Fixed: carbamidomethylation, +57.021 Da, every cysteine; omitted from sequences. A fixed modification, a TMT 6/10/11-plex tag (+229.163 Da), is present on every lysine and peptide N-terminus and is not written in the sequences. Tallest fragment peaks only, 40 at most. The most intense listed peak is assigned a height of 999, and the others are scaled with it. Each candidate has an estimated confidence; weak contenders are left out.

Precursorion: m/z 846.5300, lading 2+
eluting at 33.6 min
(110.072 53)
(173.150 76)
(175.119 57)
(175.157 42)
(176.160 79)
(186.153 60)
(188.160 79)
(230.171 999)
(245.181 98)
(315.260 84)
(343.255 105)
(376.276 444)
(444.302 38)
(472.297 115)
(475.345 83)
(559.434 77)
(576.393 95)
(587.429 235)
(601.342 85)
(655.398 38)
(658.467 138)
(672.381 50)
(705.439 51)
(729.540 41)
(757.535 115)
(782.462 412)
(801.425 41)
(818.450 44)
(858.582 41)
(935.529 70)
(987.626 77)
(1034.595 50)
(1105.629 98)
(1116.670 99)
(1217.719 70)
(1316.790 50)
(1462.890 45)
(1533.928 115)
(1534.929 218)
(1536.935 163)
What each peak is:
230.171 → cleaved tag
376.276 → y1
475.345 → y2
559.434 → a1
576.393 → y3
587.429 → b1
658.467 → b2
705.439 → y4
729.540 → a3
757.535 → b3
858.582 → b4
935.529 → y6
987.626 → b5
1034.595 → y7
1105.629 → y8
1116.670 → b6
1217.719 → b7
1316.790 → b8
Sequences that fit:
  KAVTEETVK	secure, 99%
Modified residues: only the fixed ones
Elemental formula: C67[13C]12H137N14[15N]3O22
Theoretical neutral mass: 1691.0438 Da
Precursor mass error: +1.0 ppm
Bond coverage: 8 of 8
Measured neutral mass: 1691.045 Da
Order not fixed by the main ion series: none

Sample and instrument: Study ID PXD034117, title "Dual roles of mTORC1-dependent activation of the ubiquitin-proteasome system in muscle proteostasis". Material from Mus musculus was analysed. Sample conditions: material: skeletal muscle. The enzyme used for digestion was trypsin. Acquisition instrument: Q Exactive HF.